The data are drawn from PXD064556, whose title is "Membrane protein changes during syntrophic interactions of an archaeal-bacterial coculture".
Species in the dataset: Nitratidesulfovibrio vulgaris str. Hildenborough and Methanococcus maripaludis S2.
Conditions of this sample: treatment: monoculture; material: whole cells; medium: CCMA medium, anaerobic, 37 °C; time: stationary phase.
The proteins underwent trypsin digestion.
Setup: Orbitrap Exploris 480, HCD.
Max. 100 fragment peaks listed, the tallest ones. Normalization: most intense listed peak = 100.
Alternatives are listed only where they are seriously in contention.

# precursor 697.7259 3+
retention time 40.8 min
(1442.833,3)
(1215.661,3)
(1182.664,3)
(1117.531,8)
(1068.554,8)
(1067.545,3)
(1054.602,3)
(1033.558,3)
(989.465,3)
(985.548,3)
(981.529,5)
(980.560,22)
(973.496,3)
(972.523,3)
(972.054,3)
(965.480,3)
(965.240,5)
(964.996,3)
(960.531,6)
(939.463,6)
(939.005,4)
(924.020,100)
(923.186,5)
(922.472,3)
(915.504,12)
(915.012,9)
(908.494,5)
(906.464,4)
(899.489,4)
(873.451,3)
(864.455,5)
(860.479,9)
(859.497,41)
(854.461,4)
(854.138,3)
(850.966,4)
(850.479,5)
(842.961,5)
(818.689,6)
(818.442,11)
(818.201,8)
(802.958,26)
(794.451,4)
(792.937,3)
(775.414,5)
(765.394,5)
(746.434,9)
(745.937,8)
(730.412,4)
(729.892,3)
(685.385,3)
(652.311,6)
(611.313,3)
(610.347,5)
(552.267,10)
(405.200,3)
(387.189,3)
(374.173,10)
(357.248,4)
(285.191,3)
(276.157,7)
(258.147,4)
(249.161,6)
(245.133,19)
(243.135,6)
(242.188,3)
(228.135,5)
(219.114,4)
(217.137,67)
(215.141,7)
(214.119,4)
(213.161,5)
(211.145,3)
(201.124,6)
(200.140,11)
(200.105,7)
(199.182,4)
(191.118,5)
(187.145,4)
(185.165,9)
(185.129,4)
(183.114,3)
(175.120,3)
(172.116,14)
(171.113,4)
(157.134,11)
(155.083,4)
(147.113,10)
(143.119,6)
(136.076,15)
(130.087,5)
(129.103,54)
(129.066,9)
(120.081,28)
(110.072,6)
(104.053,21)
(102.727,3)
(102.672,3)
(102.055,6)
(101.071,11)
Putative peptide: MIEINSIVRIEKIFEEK (0.99)
Elemental formula: C94H159N23O28S | Calculated mass: 2090.1446 Da | Matched intensity: 63% | Bonds covered: 10 of 16 | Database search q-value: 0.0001 | Observed mass: 2090.156 Da | Stretches of unproven order: S6-I10, E11-I13
Annotated peaks: 102.055 (E immonium), 104.053 (M immonium), 120.081 (F immonium), 129.103 (y1-H2O+), 130.087 (y1-NH3+), 147.113 (y1+), 183.114 (internal-SI-H2O), 185.165 (internal-IV-CO), 200.140 (internal-IN-CO), 201.124 (internal-SI), 213.161 (internal-IV), 215.141 (internal-IE-CO), 217.137 (a2+), 228.135 (internal-IN), 242.188 (internal-KI), 243.135 (internal-IE), 245.133 (b2+), 258.147 (y2-H2O+), 276.157 (y2+), 374.173 (b3+), 387.189 (y3-H2O+), 405.200 (y3+), 552.267 (y4+), 745.937 (y12++), 746.434 (y12++ isotope), 794.451 (y13-NH3++), 802.958 (y13++), 850.479 (y14-H2O++), 859.497 (y14++), 899.489 (b15-H2O++), 908.494 (b15++), 915.012 (y15-H2O++), 915.504 (y15-NH3++), 922.472 (y7+), 924.020 (y15++), 972.054 (y16-NH3++), 980.560 (y16++)